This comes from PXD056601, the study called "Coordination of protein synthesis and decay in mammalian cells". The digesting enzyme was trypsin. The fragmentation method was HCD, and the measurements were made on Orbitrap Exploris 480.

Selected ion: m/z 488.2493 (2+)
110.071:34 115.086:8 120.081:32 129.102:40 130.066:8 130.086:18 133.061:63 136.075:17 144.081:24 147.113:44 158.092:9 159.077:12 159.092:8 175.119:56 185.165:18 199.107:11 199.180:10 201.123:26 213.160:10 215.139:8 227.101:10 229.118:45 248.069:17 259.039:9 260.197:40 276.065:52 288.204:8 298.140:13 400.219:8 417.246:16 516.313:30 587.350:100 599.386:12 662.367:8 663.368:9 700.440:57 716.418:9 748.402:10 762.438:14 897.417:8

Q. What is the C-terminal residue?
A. It is arginine (R).

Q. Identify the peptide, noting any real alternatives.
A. DC[+57.0215]IAVLER, confident, 99%

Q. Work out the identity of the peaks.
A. 175.119 [y1] | 417.246 [y3] | 516.313 [y4] | 587.350 [y5] | 700.440 [y6] | 276.065 [b2] | 158.092 [y1-17] | 400.219 [y3-17] | 248.069 [a2]

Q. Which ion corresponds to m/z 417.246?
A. m/z 417.246 corresponds to y3, i.e. the last 3 residues (LER), charge 1+.

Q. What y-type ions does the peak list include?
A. y1, y3, y4, y5 and y6.

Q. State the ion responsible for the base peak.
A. Ion y5 is the peak at m/z 587.350: the last 5 residues (AVLER), charge 1+.